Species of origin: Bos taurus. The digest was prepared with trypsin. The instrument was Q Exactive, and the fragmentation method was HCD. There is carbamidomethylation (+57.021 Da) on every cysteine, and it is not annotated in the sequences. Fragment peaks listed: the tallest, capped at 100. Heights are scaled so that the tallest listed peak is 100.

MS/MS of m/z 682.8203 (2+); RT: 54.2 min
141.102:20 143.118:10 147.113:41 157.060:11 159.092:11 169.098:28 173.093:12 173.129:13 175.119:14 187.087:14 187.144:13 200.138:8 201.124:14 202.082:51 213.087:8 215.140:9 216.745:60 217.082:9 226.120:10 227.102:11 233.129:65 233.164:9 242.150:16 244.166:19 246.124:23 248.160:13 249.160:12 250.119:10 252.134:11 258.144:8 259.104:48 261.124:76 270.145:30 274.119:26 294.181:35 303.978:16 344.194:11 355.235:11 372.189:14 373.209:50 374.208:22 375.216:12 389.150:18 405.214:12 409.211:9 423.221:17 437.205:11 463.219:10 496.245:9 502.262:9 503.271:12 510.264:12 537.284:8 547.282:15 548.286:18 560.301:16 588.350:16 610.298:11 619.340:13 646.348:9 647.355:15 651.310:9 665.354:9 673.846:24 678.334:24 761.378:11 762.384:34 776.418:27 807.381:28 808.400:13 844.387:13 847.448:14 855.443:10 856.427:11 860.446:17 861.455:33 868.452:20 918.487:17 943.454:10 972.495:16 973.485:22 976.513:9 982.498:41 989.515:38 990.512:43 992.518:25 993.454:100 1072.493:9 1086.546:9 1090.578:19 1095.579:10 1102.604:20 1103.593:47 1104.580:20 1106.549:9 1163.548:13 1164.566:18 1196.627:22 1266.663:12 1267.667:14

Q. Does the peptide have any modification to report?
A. No modification to report.

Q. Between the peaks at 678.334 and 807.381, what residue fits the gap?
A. It works out to 129.047, which fits glutamate (E) (residue mass 129.043).

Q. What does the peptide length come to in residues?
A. Residue count: 12.

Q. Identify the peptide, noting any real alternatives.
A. NSGIWESSELDK
Probability correct: 99%

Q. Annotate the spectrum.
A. [(993.454, "y8"), (202.082, "b2"), (259.104, "b3"), (147.113, "y1"), (807.381, "y7"), (678.334, "y6"), (372.189, "b4"), (1163.548, "y10"), (344.194, "a4"), (159.092, "Imm-W"), (1106.549, "y9")]

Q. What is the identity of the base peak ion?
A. For m/z 993.454, the assignment is y8: the last 8 residues (WESSELDK), charge 1+.

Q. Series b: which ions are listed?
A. b2, b3 and b4.